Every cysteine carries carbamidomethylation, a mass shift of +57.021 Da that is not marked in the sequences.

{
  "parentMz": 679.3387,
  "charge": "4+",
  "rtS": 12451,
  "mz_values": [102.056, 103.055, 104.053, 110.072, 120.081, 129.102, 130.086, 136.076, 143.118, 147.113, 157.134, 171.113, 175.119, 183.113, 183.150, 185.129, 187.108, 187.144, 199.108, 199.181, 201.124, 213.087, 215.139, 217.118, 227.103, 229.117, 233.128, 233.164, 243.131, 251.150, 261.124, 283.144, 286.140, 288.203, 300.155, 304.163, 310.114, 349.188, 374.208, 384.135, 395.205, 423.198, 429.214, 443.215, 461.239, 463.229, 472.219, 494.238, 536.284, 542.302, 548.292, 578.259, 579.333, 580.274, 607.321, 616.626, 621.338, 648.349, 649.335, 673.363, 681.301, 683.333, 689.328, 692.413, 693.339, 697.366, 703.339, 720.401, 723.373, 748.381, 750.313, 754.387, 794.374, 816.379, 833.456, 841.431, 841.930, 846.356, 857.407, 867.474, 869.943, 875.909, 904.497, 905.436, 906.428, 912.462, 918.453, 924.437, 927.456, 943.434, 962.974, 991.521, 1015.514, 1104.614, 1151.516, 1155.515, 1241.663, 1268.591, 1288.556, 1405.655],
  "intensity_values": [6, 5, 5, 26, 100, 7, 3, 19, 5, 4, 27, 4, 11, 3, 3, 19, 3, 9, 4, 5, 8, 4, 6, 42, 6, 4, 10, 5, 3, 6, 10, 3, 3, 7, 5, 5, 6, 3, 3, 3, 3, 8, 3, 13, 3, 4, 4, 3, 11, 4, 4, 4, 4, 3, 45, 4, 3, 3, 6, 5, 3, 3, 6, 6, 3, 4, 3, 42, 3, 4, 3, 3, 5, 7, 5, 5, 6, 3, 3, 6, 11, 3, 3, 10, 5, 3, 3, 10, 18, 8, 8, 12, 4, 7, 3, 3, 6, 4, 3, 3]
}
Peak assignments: 217.12 [y2 +PT]; 443.22 [y4 +PE]; 580.27 [y5 +H]; 905.44 [y8 +PDI]; 1151.52 [y10 +MD]; 1288.56 [y11 +H]; 794.37 [y14 2+ +LSV]; 875.91 [y15 2+ +Y]; 924.44 [y16 2+ +P]; 616.63 [y16 3+]; 703.34 [y18 3+ +LF]; 310.11 [b3 +HGD]; 423.20 [b4 +I]; 536.28 [b5 +L]; 607.32 [b6 +A]; 304.16 [b6 2+]; 720.40 [b7 +L]; 867.47 [b8 +F]; 102.06 [y1-H2O]; 199.11 [y2-H2O]; 395.21 [a4]; 692.41 [a7]; 157.13 [internal-LA-CO]; 183.11 [internal-LS-H2O]; 185.13 [internal-LA]; 187.11 [internal-SV]; 201.12 [internal-LS]; 213.09 [internal-DP]; 227.10 [internal-PE]; 229.12 [internal-DI]; 233.13 [internal-PY-CO]; 251.15 [internal-IH]; 261.12 [internal-PY]; 286.14 [internal-GDI]; 374.21 [internal-PYL]; 384.14 [internal-HMD]; 461.24 [internal-PYLS]; 463.23 [internal-PDIH]; 689.33 [internal-PDIHPE]; 697.37 [internal-PYLSVH]; 104.05 [immonium M]; 110.07 [immonium H]; 120.08 [immonium F]; 136.08 [immonium Y]
Ranking:
1. HGDILALFPYLSVHMDPDIHPEPT | very strong
Mods: none
Formula: C125H184N30O36S
Calculated monoisotopic mass: 2713.3210 Da
Share of listed intensity explained: 65%
Cleavages seen: 14 of 23
Source protein: 7-alpha-hydroxycholest-4-en-3-one 12-alpha-hydroxylase (CYP8B1, Q9UNU6)
Position in protein: 378-401
Neutral mass: 2713.326 Da

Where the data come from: The sample material stems from Homo sapiens. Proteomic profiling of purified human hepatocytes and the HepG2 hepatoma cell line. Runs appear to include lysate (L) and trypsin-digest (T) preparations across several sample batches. The sample: method: Q Exactive, LC-MS/MS. The data were collected using HCD fragmentation.